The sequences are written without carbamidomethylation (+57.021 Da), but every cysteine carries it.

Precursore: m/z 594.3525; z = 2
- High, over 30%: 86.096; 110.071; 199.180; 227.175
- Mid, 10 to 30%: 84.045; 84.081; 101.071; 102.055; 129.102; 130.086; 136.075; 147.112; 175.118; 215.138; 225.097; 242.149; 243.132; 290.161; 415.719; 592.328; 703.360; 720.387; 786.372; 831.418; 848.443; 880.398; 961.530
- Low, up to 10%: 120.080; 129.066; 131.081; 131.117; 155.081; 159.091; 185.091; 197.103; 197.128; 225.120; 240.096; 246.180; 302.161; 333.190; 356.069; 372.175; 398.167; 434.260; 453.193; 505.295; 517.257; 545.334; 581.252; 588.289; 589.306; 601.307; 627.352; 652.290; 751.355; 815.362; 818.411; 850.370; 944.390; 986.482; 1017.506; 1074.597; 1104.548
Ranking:
1. ILLQQSASTVK 99%
Mods: none | Formula: C52H94N14O17 | Calculated mass: 1186.6921 Da | Precursor mass error: -1.4 ppm | Share of listed intensity explained: 57% | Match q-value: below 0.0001 | Order not shown by the fragments: S8-T9
Peak annotations: 86.10 [L/I immonium] | 199.18 [a2] | 227.18 [b2] | 961.53 [y9] | 129.10 [y1-H2O] | 84.08 [K-NH3 immonium] | 84.05 [Q-NH3 immonium] | 720.39 [y7] | 147.11 [y1] | 848.44 [y8] | 101.07 [Q immonium] | 831.42 [y8-NH3] | 592.33 [y6] | 242.15 [int LQ] | 130.09 [y1-NH3] | 415.72 [y8-H2O(2+)] | 703.36 [y7-NH3] | 434.26 [y4] | 505.30 [y5] | 246.18 [y2]
Further peaks fit a co-eluting peptide: LEEYAQM(+15.99)MR [z=2] - 175.12 [y1] | 243.13 [b2] | 372.18 [b3] | 453.19 [y3] | 581.25 [y4] | 652.29 [y5] | 944.39 [y7]

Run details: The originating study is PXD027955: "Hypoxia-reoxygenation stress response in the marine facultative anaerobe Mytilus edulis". Taxonomy: Mytilus edulis. The sample: material: digestive gland mitochondria; extract: phosphoprotein enrichment; treatment: hypoxia-reoxygenation (10 min anoxia, 15 min reoxygenation). Protein cleavage by trypsin. Instrument of acquisition: Q Exactive.